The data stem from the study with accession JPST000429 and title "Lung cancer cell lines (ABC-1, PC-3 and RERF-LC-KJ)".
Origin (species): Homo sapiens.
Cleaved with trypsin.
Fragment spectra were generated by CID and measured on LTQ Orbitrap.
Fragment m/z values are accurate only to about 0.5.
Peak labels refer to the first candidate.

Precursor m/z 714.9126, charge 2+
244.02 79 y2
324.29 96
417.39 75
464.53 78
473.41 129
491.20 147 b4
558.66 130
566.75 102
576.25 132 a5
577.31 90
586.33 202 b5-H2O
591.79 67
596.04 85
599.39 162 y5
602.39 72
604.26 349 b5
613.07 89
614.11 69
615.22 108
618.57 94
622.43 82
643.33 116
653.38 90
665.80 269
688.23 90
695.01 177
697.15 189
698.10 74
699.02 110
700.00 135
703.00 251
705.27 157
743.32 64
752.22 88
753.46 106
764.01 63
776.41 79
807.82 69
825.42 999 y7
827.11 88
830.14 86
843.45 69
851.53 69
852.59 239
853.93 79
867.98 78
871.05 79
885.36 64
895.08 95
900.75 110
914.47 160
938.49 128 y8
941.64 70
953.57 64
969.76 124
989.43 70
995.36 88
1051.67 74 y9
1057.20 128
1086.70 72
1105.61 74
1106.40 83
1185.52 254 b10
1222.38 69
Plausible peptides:
* YTIIIPENLKPQ (0.99)
Modifications: none
Chemical formula: C67H109N15O19
Calculated monoisotopic mass: 1427.8024 Da
Matched intensity: 31%
Source protein: Cytoplasmic aconitate hydratase (ACO1, P21399)
Protein positions: 835-846
Protein's organism: Homo sapiens
Measured neutral mass: 1427.811 Da
Specificity: one end was not made by the enzyme
Order not fixed by the main ion series: Y1-I3, P6-E7, N8-K10, P11-Q12